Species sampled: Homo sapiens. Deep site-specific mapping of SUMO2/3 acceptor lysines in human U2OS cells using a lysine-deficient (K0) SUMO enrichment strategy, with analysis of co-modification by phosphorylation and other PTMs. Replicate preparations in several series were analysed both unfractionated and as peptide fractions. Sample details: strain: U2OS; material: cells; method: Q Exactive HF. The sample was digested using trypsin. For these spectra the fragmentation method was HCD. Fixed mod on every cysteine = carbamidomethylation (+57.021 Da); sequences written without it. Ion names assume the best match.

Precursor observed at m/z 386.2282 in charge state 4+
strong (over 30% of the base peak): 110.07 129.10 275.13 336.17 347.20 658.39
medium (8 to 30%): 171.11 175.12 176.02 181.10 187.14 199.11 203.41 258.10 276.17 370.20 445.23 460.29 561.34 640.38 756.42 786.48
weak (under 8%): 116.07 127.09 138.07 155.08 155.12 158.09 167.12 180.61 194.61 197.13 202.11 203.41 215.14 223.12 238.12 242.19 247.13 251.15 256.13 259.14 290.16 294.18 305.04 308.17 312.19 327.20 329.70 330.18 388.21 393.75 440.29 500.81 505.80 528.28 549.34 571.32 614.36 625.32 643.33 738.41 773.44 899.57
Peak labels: y1 +R (175.12), y2 +T (276.17), y3 +A (347.20), y4 +L (460.29), y5 +T (561.34), y6 +P (658.39), y6^2 (329.70), y7 +K (786.48), y7^2 (393.75), y8 +L (899.57), y9^2 +T (500.81), y10^2 +P (549.34), b2 +HH (275.13), b2^2 (138.07), b3 +L (388.21), b3^2 (194.61), b4 +G (445.23), b4^2 (223.12), b6 +PT (643.33), b7 +L (756.42), y1-17 (158.09), y2-17 (259.14), y3-17 (330.18), y6-18 (640.38), b3-18 (370.20), b6-18 (625.32), b7-18 (738.41), a2 (247.13), GP-28 internal (127.09), GP internal (155.08), LG internal (171.11), PT-18 internal (181.10), TL-28 internal (187.14), TL-18 internal (197.13), PT internal (199.11), TL internal (215.14), GPT-18 internal (238.12), LK internal (242.19), HL internal (251.15), GPT internal (256.13), PTL-18 internal (294.18), HLG internal (308.17), PTL internal (312.19), KPT internal (327.20), PTLK internal (440.29), imm. H (110.07)
What it could be:
1. HHLGPTLKPTLATR 99%
Chemical formula: C69H116N22O18
Calculated monoisotopic mass: 1540.8838 Da
Error: -0.1 ppm
Share of listed intensity explained: 73%
Backbone bonds with an ion: 12 of 13
Protein: Methyl-CpG-binding domain protein 1 (MBD1, Q9UIS9)
Location: 415-428
Species: Homo sapiens
Residues the ladder does not order: none